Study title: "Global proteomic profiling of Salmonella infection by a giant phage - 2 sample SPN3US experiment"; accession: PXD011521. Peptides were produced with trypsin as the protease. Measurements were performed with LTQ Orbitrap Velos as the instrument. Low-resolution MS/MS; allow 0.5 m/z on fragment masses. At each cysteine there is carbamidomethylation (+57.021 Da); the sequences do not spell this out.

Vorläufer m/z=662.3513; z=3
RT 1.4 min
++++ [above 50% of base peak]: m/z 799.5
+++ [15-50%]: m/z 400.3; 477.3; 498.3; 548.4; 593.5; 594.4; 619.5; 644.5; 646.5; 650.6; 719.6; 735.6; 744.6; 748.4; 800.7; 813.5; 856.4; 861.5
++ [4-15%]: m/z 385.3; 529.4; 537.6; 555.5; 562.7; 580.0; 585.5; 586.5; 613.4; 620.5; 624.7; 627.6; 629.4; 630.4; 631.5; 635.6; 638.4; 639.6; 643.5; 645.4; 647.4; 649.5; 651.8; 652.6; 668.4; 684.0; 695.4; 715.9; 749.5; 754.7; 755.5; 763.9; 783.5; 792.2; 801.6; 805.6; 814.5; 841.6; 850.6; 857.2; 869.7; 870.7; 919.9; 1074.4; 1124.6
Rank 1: ADVVLGLDNNLLEAATQTK, 0.99
Precursor error: -7.9 ppm
Explained intensity: 34%
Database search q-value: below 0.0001
Order not fixed by the main ion series: A1-V3, N9-L11, T18-K19
Matched peaks:
477.3 y4
548.4 y5
748.4 y7
861.5 y8
715.9 y13²⁺
744.6 y14²⁺
800.7 y15²⁺
850.6 y16²⁺
385.3 b4
498.3 b5
555.5 b6
668.4 b7
783.5 b8
1124.6 b11
684.0 b13²⁺
719.6 b14²⁺
805.6 b16²⁺
869.7 b17²⁺
619.5 y6 or b12²⁺
749.5 y7 iso1